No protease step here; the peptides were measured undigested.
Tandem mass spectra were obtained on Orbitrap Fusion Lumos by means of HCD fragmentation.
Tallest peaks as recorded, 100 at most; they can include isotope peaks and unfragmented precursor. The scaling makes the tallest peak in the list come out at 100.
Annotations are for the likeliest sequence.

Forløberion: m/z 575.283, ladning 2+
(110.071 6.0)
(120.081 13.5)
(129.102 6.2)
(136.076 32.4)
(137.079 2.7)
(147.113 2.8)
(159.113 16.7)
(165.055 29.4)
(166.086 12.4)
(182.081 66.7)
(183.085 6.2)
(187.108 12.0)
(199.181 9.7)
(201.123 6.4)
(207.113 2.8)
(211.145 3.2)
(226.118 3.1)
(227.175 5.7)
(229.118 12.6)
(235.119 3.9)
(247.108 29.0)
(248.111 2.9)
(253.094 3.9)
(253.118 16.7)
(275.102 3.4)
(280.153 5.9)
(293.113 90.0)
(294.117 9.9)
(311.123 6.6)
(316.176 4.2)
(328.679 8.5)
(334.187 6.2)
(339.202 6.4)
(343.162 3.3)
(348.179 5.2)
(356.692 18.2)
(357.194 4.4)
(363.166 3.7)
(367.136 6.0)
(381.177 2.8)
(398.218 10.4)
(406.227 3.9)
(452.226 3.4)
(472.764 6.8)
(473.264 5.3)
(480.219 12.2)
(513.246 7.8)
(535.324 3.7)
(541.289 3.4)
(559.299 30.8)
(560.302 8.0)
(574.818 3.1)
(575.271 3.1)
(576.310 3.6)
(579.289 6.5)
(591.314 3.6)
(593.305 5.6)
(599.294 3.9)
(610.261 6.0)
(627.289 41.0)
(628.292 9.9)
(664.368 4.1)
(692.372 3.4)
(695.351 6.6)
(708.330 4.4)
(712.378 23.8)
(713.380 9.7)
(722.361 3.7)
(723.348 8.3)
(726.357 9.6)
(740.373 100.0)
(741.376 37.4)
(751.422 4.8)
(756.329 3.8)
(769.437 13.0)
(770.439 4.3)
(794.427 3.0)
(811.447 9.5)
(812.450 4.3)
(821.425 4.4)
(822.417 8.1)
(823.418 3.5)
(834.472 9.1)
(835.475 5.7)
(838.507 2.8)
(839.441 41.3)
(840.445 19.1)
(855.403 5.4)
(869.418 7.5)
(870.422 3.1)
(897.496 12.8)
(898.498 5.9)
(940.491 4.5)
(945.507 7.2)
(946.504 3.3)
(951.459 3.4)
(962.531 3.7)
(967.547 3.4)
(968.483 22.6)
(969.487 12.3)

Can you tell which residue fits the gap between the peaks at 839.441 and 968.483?
The gap equals 129.042 and corresponds to glutamate (E), which has a residue mass of 129.043.

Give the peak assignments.
* 182.08 = y(1) +Y
* 311.12 = y(2) +E
* 398.22 = b(3) +FLH
* 513.25 = b(4) +D
* 627.29 = b(5) +N
* 740.37 = b(6) +I
* 839.44 = b(7) +V
* 968.48 = b(8) +E
* 293.11 = y(2)-H2O
* 610.26 = b(5)-NH3
* 722.36 = b(6)-H2O
* 723.35 = b(6)-NH3
* 821.43 = b(7)-H2O
* 822.42 = b(7)-NH3
* 951.46 = b(8)-NH3
* 599.29 = a(5)
* 712.38 = a(6)
* 811.45 = a(7)
* 940.49 = a(8)
* 201.12 = internal VE-CO
* 229.12 = internal VE
* 253.09 = internal HD
* 343.16 = internal DNI
* 367.14 = internal HDN
* 480.22 = internal LHDN
* 110.07 = Imm-H
* 120.08 = Imm-F
* 136.08 = Imm-Y
* 137.08 = Imm-Y 13C
* 183.09 = y(1) 13C
* 294.12 = y(2)-H2O 13C
* 628.29 = b(5) 13C
* 713.38 = a(6) 13C
* 741.38 = b(6) 13C
* 812.45 = a(7) 13C
* 823.42 = b(7)-NH3 13C
* 840.45 = b(7) 13C
* 969.49 = b(8) 13C

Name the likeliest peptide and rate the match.
FLHDNIVEY
Assignment confidence: 99%
Likely co-fragmented peptide: HPVPQPLQSF, charge 2, m/z 575.31; its peaks: y(1) 166.09, b(2) 235.12, y(2) 253.12, b(3) 334.19, y(3) 381.18, b(5) 559.30, y(5) 591.31, b(7) 769.44, b(8) 897.50